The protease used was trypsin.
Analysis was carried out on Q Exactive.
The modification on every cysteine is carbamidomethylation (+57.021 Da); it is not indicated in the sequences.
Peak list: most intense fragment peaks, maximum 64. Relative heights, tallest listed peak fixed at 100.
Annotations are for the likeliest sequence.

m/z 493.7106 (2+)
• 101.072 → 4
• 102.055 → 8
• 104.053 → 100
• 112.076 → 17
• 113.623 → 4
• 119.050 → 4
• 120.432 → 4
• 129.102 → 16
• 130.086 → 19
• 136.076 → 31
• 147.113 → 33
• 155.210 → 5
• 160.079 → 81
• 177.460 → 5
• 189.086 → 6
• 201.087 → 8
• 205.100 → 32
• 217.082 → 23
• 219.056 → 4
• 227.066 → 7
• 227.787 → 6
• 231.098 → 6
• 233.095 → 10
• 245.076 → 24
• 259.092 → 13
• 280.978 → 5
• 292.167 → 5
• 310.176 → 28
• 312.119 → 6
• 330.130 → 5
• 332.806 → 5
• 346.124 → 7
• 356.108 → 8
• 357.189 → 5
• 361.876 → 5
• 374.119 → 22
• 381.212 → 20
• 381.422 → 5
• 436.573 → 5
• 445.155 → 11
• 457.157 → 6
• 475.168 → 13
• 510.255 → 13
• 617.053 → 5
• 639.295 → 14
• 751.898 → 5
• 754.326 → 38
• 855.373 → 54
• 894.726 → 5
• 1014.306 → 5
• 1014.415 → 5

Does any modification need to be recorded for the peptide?
No modification to report.

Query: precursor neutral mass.
Mass (neutral) 985.407 Da, computed as (m/z − 1.00728) × 2.

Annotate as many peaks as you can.
m/z 147.11: y1 +K
m/z 310.18: y2 +Y
m/z 381.21: y3 +A
m/z 510.26: y4 +E
m/z 639.30: y5 +E
m/z 754.33: y6 +D
m/z 855.37: y7 +T
m/z 233.10: b2 +MT
m/z 129.10: y1-H2O
m/z 130.09: y1-NH3
m/z 292.17: y2-H2O
m/z 205.10: a2
m/z 189.09: int TD-CO
m/z 201.09: int EA
m/z 217.08: int TD
m/z 227.07: int DE-H2O
m/z 231.10: int EE-CO
m/z 245.08: int DE
m/z 259.09: int EE
m/z 312.12: int EEA-H2O
m/z 330.13: int EEA
m/z 346.12: int TDE
m/z 356.11: int DEE-H2O
m/z 374.12: int DEE
m/z 445.16: int DEEA
m/z 475.17: int TDEE
m/z 102.06: E immonium
m/z 104.05: M immonium
m/z 136.08: Y immonium

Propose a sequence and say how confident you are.
* MTDEEAYK (99%)

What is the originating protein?
proteasome endopeptidase complex (bma-pbs-5, A0A0H5S712), residues 209 to 216.

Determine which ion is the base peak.
m/z 104.053 is due to M immonium, that is, the immonium ion of methionine.